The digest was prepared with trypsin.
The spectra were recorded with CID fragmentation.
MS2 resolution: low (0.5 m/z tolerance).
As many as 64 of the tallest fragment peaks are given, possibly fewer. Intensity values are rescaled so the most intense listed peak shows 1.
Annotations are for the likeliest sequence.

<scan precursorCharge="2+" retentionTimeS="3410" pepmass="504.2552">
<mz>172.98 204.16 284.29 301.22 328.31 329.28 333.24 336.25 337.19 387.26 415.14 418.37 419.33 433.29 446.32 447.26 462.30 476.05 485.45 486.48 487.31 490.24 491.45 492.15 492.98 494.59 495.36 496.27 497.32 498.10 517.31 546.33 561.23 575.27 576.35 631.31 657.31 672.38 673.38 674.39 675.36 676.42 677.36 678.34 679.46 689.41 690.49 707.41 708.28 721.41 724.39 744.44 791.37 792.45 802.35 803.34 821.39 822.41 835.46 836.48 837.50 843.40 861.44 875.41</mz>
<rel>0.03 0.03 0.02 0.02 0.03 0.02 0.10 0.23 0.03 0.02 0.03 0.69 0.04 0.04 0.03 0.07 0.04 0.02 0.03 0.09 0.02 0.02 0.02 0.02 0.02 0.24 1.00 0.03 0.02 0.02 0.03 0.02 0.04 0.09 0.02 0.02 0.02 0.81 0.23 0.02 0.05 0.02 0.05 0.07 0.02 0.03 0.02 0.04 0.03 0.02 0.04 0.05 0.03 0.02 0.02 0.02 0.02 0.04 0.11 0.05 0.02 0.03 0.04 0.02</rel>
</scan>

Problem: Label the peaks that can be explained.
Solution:
333.24 y3 +SVK
462.30 y4 +E
575.27 y5 +L
672.38 y6 +P
835.46 y7 +Y
418.37 y7++
336.25 b3 +GDY
433.29 b4 +P
546.33 b5 +L
675.36 b6 +E
861.44 b8 +SV
415.14 b4-H2O
657.31 b6-H2O
744.44 b7-H2O
843.40 b8-H2O
495.36 precursor-H2O++
576.35 y5 13C
673.38 y6 13C
676.42 b6 13C
836.48 y7 13C

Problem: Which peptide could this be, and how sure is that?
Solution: {"GDYPLESVK": "confident, 99%"}